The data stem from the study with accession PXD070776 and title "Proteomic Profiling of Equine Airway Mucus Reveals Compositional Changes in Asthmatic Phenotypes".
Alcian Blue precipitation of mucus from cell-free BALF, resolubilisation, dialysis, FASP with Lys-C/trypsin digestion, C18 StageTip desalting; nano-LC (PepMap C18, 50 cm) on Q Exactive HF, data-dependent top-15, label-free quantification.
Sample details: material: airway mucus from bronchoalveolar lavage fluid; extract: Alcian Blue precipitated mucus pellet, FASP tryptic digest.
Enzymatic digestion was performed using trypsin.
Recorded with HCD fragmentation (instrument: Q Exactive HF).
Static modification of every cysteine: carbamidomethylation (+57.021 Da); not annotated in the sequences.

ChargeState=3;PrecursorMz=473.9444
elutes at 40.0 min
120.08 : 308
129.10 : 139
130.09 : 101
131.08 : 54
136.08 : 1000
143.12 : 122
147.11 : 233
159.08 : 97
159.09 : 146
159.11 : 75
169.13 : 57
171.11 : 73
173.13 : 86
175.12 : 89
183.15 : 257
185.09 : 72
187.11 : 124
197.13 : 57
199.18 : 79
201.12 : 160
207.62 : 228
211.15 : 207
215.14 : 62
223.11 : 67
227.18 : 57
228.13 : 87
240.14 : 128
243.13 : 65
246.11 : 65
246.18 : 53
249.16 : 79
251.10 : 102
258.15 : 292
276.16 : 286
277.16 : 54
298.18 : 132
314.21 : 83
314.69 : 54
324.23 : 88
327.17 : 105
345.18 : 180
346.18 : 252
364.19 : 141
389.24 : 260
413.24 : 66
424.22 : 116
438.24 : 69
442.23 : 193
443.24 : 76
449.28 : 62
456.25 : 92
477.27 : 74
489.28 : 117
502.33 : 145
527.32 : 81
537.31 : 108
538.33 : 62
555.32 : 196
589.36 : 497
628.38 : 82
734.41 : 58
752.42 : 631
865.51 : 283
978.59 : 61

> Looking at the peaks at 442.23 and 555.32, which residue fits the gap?
With a residue mass of 113.08, leucine or isoleucine (L/I) matches the gap of 113.09.

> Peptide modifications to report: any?
No, nothing to report.

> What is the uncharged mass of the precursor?
A neutral mass of 1418.811 Da follows from (m/z − 1.00728) × 3.

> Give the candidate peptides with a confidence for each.
VSASPLLYSLIEK (high, 99%)

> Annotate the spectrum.
129.10	y1-H2O+
130.09	y1-NH3+
131.08	int(SA-CO)
136.08	Imm-Y
147.11	y1+
159.08	int(SA)
159.11	a2+
173.13	int(SL-CO)
183.15	int(PL-CO)
185.09	int(SP)
187.11	b2+
199.18	int(LL-CO)
201.12	int(SL)
211.15	int(PL)
215.14	int(IE-CO)
223.11	int(YS-CO)
227.18	int(LL)
240.14	b3-H2O+
243.13	int(IE)
246.11	int(SAS)
249.16	int(LY-CO)
251.10	int(YS)
258.15	b3+
276.16	y2+
277.16	int(LY)
298.18	int(SPL)
314.21	int(SLI)
324.23	int(PLL)
327.17	b4-H2O+
345.18	b4+
346.18	int(LYS-H2O)
364.19	int(LYS)
389.24	y3+
424.22	b5-H2O+
442.23	b5+
477.27	int(LLYS)
502.33	y4+
527.32	a6+
537.31	b6-H2O+
538.33	y9++
555.32	b6+
589.36	y5+
734.41	y6-H2O+
752.42	y6+
865.51	y7+
978.59	y8+

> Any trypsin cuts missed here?
Zero missed sites.

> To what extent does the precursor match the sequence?
theoretical_mz=473.9413; error=+6.5 ppm.

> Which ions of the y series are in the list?
y1, y2, y3, y4, y5, y6, y7, y8 and y9.